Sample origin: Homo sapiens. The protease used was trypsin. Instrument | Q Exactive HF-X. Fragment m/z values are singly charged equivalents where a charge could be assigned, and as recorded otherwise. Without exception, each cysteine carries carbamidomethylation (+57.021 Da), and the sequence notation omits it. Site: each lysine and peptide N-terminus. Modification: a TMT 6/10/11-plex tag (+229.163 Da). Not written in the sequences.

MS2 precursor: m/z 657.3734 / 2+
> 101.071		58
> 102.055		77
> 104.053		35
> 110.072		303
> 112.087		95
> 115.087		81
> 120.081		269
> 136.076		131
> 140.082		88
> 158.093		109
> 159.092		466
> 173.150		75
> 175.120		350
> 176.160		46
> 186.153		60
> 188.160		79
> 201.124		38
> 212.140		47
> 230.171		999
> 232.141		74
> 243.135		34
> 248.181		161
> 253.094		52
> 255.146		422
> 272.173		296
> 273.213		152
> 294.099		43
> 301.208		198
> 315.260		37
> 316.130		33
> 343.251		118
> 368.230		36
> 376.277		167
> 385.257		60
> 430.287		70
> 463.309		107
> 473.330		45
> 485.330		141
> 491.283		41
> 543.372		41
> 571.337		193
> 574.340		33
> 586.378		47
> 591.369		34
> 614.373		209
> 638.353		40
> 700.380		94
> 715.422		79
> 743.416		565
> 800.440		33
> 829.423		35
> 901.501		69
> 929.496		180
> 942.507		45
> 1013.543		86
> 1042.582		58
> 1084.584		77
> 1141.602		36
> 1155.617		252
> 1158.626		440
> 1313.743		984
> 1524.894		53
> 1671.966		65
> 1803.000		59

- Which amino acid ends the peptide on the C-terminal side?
  Arginine, symbol R.

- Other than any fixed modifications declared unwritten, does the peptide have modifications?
  No.

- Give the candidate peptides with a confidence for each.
    AALEEWLPR 99%

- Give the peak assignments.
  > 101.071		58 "none"
> 102.055		77 "immonium E"
> 104.053		35 "none"
> 110.072		303 "none"
> 112.087		95 "immonium R-NH3"
> 115.087		81 "none"
> 120.081		269 "none"
> 136.076		131 "none"
> 140.082		88 "none"
> 158.093		109 "y1-NH3"
> 159.092		466 "immonium W"
> 173.150		75 "none"
> 175.120		350 "y1"
> 176.160		46 "none"
> 186.153		60 "none"
> 188.160		79 "none"
> 201.124		38 "none"
> 212.140		47 "none"
> 230.171		999 "intact tag"
> 232.141		74 "none"
> 243.135		34 "none"
> 248.181		161 "none"
> 253.094		52 "none"
> 255.146		422 "y2-NH3"
> 272.173		296 "y2"
> 273.213		152 "a1"
> 294.099		43 "none"
> 301.208		198 "b1"
> 315.260		37 "none"
> 316.130		33 "none"
> 343.251		118 "none"
> 368.230		36 "y3-NH3"
> 376.277		167 "none"
> 385.257		60 "y3"
> 430.287		70 "none"
> 463.309		107 "none"
> 473.330		45 "none"
> 485.330		141 "b3"
> 491.283		41 "none"
> 543.372		41 "none"
> 571.337		193 "y4"
> 574.340		33 "none"
> 586.378		47 "a4"
> 591.369		34 "none"
> 614.373		209 "b4"
> 638.353		40 "none"
> 700.380		94 "y5"
> 715.422		79 "a5"
> 743.416		565 "b5"
> 800.440		33 "none"
> 829.423		35 "y6"
> 901.501		69 "a6"
> 929.496		180 "b6"
> 942.507		45 "y7"
> 1013.543		86 "y8"
> 1042.582		58 "b7"
> 1084.584		77 "none"
> 1141.602		36 "none"
> 1155.617		252 "none"
> 1158.626		440 "none"
> 1313.743		984 "precursor"
> 1524.894		53 "none"
> 1671.966		65 "none"
> 1803.000		59 "none"